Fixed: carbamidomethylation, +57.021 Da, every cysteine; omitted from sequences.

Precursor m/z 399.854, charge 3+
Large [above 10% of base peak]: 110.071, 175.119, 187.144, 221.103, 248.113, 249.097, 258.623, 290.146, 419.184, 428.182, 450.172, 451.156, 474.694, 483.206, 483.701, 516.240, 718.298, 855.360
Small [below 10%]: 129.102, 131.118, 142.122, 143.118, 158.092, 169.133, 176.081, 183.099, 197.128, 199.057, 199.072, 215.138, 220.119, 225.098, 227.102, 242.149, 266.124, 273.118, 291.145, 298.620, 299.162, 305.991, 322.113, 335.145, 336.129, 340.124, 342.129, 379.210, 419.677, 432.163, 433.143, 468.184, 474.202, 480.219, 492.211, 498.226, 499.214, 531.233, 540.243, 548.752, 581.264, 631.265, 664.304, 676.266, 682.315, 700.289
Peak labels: y1 (175.119), y2 (290.146), y3 (419.184), y4 (516.240), y4++ (258.623), y5 (631.265), y6 (718.298), y7 (855.360), y7++ (428.182), y8++ (492.211), y9++ (548.752), b2 (215.138), b6 (682.315), y1-NH3 (158.092), y2-NH3 (273.118), y4-H2O (498.226), y4-NH3 (499.214), y6-H2O (700.289), y8-H2O++ (483.206), y8-NH3++ (483.701), y9-NH3++ (540.243), b2-H2O (197.128), b6-H2O (664.304), a2 (187.144), int HS (225.098), int PE (227.102), int LQ (242.149), int QH (266.124), int HSD-H2O (322.113), int HSD (340.124), int DPE (342.129), int LQH (379.210), int QHSD (468.184), Imm-H (110.071)
Putative peptide: TLQHSDPEDR
Chance of being right: 0.99
Next best: none in contention
Modified residues: none | Monoisotopic mass: 1196.5422 Da | From protein: Cysteine-rich secretory protein 2 (CRISP2, P16562) | Location: 79-88 | Protein's organism: Homo sapiens | Neutral mass: 1196.540 Da

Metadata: Sample from Homo sapiens. Fragment ions were generated by HCD.